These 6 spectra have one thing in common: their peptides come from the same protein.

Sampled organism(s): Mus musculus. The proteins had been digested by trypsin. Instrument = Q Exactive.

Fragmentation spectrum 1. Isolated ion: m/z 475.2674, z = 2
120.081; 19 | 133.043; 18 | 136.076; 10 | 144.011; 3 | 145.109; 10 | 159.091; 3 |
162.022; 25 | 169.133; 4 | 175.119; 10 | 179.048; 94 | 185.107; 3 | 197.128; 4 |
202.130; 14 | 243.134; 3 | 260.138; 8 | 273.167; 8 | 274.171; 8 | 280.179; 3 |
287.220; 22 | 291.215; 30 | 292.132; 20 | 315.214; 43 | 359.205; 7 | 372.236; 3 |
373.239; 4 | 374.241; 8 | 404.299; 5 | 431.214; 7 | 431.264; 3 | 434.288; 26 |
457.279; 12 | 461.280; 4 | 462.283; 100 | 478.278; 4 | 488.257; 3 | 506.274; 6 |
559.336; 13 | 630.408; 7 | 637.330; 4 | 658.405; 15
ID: [+144.1021]-GIFPVLC[+57.0215]
Certainty: firm
Other possibilities: nothing close
Explained peaks: immonium F at 120.08, immonium C(cam) at 133.04, whole tag at 145.11, int PV-CO at 169.13, y1 at 179.05, int PV at 197.13, b1 at 202.13, a2 at 287.22, y2 at 292.13, b2 at 315.21, a3 at 434.29, int IFPV at 457.28, b3 at 462.28, y4 at 488.26, b4 at 559.34, a5 at 630.41, b5 at 658.41

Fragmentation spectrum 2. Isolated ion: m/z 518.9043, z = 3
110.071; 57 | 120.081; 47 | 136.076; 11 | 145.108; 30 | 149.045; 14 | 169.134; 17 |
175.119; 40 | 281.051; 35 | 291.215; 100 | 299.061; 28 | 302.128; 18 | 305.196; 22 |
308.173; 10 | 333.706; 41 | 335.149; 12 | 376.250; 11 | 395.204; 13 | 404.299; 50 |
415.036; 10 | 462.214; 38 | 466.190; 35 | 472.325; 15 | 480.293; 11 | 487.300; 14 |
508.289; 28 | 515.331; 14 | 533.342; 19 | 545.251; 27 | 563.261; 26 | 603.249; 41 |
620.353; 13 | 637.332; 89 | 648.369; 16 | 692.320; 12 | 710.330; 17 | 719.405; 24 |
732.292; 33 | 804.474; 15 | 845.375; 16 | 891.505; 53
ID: [+144.1021]-MADTFLEHMC[+57.0215]R
Certainty: firm
Other possibilities: nothing close
Explained peaks: immonium H at 110.07, immonium F at 120.08, whole tag at 145.11, y1 at 175.12, y4++ at 302.13, y2 at 335.15, b3 at 462.21, y3 at 466.19, b4 at 563.26, y4 at 603.25, b5-H2O at 692.32, b5 at 710.33, y5 at 732.29, y6 at 845.38

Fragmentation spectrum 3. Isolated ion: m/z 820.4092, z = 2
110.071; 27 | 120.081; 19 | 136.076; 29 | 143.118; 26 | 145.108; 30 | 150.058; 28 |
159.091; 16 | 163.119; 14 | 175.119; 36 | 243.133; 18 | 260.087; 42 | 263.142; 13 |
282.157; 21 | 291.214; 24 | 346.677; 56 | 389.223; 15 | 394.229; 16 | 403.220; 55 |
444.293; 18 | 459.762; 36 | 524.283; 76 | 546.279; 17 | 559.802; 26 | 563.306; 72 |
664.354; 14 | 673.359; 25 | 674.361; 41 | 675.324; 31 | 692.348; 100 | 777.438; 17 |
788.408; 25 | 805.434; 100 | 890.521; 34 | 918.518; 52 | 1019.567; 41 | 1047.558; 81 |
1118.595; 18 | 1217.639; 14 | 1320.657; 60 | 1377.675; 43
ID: [+144.1021]-RFDEILEASDGIM
Certainty: firm
Other possibilities: nothing close
Explained peaks: immonium F at 120.08, whole tag at 145.11, y1 at 150.06, int EI at 243.13, int SDG at 260.09, y2 at 263.14, b6++ at 459.76, b7++ at 524.28, b3-NH3 at 546.28, b8++ at 559.80, b3 at 563.31, a4 at 664.35, b4-NH3 at 675.32, b4 at 692.35, a5 at 777.44, b5-NH3 at 788.41, b5 at 805.43, a6 at 890.52, b6 at 918.52, a7 at 1019.57, b7 at 1047.56, b8 at 1118.60, b10 at 1320.66, b11 at 1377.68

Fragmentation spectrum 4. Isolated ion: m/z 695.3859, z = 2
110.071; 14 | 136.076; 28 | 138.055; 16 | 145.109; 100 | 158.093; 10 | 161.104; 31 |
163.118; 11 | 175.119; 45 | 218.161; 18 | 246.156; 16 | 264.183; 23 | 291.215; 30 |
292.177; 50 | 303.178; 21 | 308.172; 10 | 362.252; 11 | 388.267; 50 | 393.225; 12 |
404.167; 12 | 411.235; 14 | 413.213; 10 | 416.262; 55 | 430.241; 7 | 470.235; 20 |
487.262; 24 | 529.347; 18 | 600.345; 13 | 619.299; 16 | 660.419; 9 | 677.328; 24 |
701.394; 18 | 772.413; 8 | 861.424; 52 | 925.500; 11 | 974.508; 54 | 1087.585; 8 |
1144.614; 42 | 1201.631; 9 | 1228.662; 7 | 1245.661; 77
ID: [+144.1021]-TGIIC[+57.0215]TIGPASR
Certainty: firm
Other possibilities: nothing close
Explained peaks: whole tag at 145.11, y1-NH3 at 158.09, y1 at 175.12, a1 at 218.16, b1 at 246.16, b2 at 303.18, a3 at 388.27, y4-NH3 at 413.21, b3 at 416.26, y4 at 430.24, y5-NH3 at 470.24, y5 at 487.26, b4 at 529.35, y6 at 600.35, y7 at 701.39, b6-H2O at 772.41, y8 at 861.42, y9 at 974.51, y10 at 1087.59, y11 at 1144.61

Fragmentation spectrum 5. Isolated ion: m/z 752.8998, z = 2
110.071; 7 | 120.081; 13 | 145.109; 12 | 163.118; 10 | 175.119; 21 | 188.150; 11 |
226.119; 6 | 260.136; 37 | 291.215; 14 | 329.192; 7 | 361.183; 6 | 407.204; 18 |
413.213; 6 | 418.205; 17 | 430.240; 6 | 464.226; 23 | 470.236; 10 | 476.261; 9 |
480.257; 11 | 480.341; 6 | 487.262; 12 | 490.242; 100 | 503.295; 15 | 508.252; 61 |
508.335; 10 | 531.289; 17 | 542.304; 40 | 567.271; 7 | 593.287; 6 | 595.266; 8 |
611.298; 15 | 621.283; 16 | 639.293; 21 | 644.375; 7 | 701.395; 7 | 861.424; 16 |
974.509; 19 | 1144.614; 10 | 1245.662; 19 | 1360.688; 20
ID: [+144.1021]-N[+0.9840]TGIIC[+57.0215]TIGPASR
Certainty: firm
Other possibilities: nothing close
Explained peaks: whole tag at 145.11, y1 at 175.12, int GPA at 226.12, b1 at 260.14, b2 at 361.18, y4-NH3 at 413.21, b3 at 418.21, y4 at 430.24, y5-NH3 at 470.24, y5 at 487.26, a4 at 503.30, b4 at 531.29, b5 at 644.38, y7 at 701.40, y8 at 861.42, y9 at 974.51, y11 at 1144.61, y12 at 1245.66

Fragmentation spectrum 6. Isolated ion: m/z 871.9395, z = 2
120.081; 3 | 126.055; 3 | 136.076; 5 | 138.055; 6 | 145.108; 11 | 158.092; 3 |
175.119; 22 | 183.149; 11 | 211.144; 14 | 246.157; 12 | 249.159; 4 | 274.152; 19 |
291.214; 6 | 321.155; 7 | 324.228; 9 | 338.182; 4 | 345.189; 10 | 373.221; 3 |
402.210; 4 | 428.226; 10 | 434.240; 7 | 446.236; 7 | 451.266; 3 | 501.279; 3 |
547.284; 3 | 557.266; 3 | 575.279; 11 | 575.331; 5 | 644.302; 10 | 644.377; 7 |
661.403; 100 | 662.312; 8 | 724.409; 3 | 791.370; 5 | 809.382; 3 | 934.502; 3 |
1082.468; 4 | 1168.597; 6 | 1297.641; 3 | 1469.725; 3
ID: [+144.1021]-EATESFASDPILYR
Certainty: firm
Other possibilities: nothing close
Explained peaks: immonium F at 120.08, immonium Y at 136.08, whole tag at 145.11, y1-NH3 at 158.09, y1 at 175.12, int PI-CO at 183.15, int PI at 211.14, a1 at 246.16, b1 at 274.15, y2-NH3 at 321.16, int PIL at 324.23, y2 at 338.18, b2 at 345.19, b3-H2O at 428.23, y3-NH3 at 434.24, b3 at 446.24, y3 at 451.27, a4 at 547.28, b4-H2O at 557.27, b4 at 575.28, b5-H2O at 644.30, y5-NH3 at 644.38, y5 at 661.40, b5 at 662.31, b6-H2O at 791.37, b6 at 809.38, y8 at 934.50, b9 at 1082.47, y10 at 1168.60, y11 at 1297.64, y13 at 1469.73

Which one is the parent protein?
Pyruvate kinase PKM (Pkm, P52480).

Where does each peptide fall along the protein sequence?
MADTFLEHMCR (22-32), NTGIICTIGPASR (44-56), TGIICTIGPASR (45-56), EATESFASDPILYR (93-106), RFDEILEASDGIM (279-291), GIFPVLC (468-474).

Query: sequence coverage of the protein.
Residue count: 58 covered of 531 total (11%).